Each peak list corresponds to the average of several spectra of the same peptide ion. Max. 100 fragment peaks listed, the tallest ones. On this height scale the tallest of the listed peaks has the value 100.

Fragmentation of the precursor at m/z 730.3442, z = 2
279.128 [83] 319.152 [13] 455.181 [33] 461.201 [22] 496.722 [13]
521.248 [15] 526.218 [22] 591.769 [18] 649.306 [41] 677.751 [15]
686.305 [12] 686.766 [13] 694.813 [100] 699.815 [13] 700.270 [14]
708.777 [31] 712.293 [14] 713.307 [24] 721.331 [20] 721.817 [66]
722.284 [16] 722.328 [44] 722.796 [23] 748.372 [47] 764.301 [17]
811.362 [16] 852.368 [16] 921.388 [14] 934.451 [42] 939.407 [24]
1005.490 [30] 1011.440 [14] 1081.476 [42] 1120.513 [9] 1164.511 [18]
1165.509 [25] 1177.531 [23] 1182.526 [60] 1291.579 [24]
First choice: APNGDAWVQTTDGK
Reliability: 0.99
Modified residues: none | Formula: C62H94N18O23 | Theoretical neutral mass: 1458.6739 Da | Share of listed intensity explained: 55% | Stretches of unproven order: D12-K14
Peak assignments: y3 at 319.152, b5 at 455.181, y5 at 521.248, b6 at 526.218, y6 at 649.306, y13-NH3++ at 686.305, y13++ at 694.813, b7 at 712.293, precursor-H2O++ at 721.331, precursor-NH3++ at 721.817, precursor-NH3++ isotope at 722.328, y7 at 748.372, b8 at 811.362, y8 at 934.451, b9 at 939.407, y9 at 1005.490, y10 at 1120.513, y11 at 1177.531, y12 at 1291.579

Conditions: This one is from Zea mays. Ion dissociation was performed by CID.